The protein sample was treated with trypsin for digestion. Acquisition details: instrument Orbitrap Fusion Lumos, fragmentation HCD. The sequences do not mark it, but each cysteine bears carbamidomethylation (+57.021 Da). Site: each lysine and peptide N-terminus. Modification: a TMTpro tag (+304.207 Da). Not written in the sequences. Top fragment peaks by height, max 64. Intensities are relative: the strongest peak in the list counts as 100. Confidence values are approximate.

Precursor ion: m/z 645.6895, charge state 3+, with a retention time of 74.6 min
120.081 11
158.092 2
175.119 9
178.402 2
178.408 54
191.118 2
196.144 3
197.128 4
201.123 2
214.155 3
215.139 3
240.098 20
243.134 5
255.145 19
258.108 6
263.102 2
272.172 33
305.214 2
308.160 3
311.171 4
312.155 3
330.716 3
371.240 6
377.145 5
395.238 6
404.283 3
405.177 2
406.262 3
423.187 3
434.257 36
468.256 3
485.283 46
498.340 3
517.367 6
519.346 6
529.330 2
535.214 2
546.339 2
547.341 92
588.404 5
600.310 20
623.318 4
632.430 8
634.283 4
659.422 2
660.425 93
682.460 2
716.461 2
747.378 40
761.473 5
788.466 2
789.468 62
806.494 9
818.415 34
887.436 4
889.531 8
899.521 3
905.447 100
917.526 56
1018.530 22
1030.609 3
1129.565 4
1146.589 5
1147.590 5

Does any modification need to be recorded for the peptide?
No, nothing to report.

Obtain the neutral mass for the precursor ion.
By the relation M = (m/z − 1.00728) × 3, M is 1934.047 Da.

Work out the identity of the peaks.
m/z 175.119: y1
m/z 272.172: y2
m/z 371.240: y3
m/z 485.283: y4
m/z 600.310: y5
m/z 747.378: y6
m/z 818.415: y7
m/z 905.447: y8
m/z 1018.530: y9
m/z 1146.589: y10
m/z 434.257: b1
m/z 547.341: b2
m/z 660.425: b3
m/z 789.468: b4
m/z 917.526: b5
m/z 1030.609: b6
m/z 158.092: y1-17
m/z 255.145: y2-17
m/z 468.256: y4-17
m/z 887.436: y8-18
m/z 1129.565: y10-17
m/z 529.330: b2-18
m/z 899.521: b5-18
m/z 406.262: a1
m/z 519.346: a2
m/z 632.430: a3
m/z 761.473: a4
m/z 889.531: a5
m/z 197.128: int(VP)
m/z 201.123: int(IS)
m/z 215.139: int(LE-28)
m/z 240.098: int(EQ-18)
m/z 243.134: int(LE)
m/z 258.108: int(EQ)
m/z 263.102: int(FD)
m/z 311.171: int(NVP)
m/z 377.145: int(FDN)
m/z 120.081: imm. F
m/z 305.214: tag ion
m/z 1147.590: y10 M+1

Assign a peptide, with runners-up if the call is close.
ELLEQISAFDNVPR - 0.99

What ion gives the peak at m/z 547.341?
Peak at m/z 547.341, assigned b2: the first 2 residues (EL), charge 1+.

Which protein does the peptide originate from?
Cell growth-regulating nucleolar protein (LYAR, Q9NX58), residues 96 to 109.